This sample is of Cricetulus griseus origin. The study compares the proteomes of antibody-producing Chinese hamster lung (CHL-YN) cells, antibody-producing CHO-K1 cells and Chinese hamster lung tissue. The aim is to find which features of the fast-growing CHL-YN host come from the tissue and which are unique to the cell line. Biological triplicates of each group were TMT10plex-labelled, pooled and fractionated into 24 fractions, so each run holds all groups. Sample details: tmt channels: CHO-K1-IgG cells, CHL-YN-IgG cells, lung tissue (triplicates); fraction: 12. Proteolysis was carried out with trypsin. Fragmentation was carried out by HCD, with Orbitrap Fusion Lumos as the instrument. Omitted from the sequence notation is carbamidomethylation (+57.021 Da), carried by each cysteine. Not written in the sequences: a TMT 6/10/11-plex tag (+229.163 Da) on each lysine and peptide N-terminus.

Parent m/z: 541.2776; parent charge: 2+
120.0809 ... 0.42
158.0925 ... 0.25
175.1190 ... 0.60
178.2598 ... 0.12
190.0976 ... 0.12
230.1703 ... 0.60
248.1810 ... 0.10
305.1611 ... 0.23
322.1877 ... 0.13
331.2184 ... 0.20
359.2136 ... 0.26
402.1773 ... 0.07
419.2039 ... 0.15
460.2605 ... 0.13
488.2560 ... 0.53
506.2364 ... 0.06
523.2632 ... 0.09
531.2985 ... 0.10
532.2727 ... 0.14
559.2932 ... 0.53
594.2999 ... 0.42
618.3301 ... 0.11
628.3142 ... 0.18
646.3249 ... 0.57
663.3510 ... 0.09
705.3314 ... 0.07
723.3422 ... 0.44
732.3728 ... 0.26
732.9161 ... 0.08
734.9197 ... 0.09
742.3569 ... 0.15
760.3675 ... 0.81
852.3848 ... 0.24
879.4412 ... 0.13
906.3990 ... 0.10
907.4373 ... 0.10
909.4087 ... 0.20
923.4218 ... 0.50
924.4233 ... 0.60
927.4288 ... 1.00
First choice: EEASNFR, secure, 99%
Chemical formula: C43[13C]4H73N12[15N]O16
Mass error: +0.3 ppm
Matched intensity: 70%
Cleavages seen: 6 of 6
Peak annotations: immonium F at 120.08, y1-NH3 at 158.09, y1 at 175.12, tag ion at 230.17, y2-NH3 at 305.16, y2 at 322.19, a1 at 331.22, b1 at 359.21, y3-NH3 at 419.20, a2 at 460.26, b2 at 488.26, y4-NH3 at 506.24, y4 at 523.26, a3 at 531.30, precursor-H2O 2+ at 532.27, b3 at 559.29, y5 at 594.30, a4 at 618.33, b4-H2O at 628.31, b4 at 646.32, y6-H2O at 705.33, y6 at 723.34, a5 at 732.37, b5-H2O at 742.36, b5 at 760.37, a6 at 879.44, b6 at 907.44